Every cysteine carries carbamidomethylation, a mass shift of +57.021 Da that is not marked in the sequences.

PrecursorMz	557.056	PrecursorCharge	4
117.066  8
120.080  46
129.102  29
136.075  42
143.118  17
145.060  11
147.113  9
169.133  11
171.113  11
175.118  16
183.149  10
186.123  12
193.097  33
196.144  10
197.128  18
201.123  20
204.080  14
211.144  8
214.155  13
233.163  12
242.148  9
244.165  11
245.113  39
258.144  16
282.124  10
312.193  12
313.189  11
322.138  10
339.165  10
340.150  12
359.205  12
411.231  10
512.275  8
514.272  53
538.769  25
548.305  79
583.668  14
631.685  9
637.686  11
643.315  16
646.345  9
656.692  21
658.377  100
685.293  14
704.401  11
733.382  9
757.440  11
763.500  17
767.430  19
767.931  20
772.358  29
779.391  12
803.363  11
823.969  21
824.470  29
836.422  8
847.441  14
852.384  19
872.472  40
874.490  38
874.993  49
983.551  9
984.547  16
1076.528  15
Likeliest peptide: SGLGYTIIRPGPLKEEPGGQR
Confidence: 99%
Alternatives: -
Modified residues: none | Explained intensity: 34% | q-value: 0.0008 | Order not fixed by the main ion series: S1-G2, I8-K14, P17-Q20
Peak identities:
117.07,a2
136.08,imm Y
145.06,b2
175.12,y1
258.14,b3
322.14,int(GYT)
514.27,y5
637.69,y17(3+)
643.32,y6
656.69,y18(3+)
767.43,y14(2+)
767.93,y14(2+) M+1
772.36,y7
823.97,y15(2+)
824.47,y15(2+) M+1
874.49,y16(2+)
874.99,y16(2+) M+1
984.55,y18(2+)

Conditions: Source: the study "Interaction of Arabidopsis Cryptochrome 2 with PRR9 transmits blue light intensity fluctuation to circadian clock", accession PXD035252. The origin of the sample is Arabidopsis thaliana. The sample: genotype: PRR9:PRR9-GFP transgenic; material: seedlings; treatment: blue light 40 µmol m-2 s-1; time: 5 h blue light from ZT0 (ZT5); medium: MS medium with 3% sucrose; extract: GFP-Trap immunoprecipitation of PRR9-GFP, on-bead trypsin digest. Enzyme: trypsin. Instrument: Orbitrap Fusion Lumos, HCD.